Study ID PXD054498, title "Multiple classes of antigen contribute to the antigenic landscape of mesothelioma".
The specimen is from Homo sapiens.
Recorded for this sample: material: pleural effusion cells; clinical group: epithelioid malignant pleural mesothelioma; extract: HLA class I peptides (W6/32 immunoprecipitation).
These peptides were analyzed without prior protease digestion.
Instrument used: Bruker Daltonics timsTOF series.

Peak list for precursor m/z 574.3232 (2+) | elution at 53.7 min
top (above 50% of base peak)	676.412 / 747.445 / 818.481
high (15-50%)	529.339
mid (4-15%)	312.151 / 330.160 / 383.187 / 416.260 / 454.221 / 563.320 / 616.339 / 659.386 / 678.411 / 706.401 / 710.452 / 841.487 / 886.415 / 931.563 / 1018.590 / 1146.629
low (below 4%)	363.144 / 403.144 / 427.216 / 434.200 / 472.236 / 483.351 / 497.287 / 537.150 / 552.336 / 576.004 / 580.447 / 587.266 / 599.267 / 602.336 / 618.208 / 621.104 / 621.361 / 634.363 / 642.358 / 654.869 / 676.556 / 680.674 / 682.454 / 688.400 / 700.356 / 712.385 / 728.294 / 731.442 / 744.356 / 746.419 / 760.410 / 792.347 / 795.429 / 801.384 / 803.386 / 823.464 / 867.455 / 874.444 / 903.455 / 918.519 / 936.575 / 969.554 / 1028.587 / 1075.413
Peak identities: 416.26 y3, 529.34 y4, 676.41 y5, 747.45 y6, 818.48 y7, 931.56 y8, 1018.59 y9, 330.16 b3, 472.24 b5, 659.39 y5-NH3, 312.15 b3-H2O, 383.19 b4-H2O, 454.22 b5-H2O
Putative peptide: ESIAAFIQRL
Confidence: very strong, 99%
Molecular formula: C52H86N14O15 | Calculated monoisotopic mass: 1146.6397 Da | Precursor mass error: -6.8 ppm | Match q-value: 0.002 | Species: Homo sapiens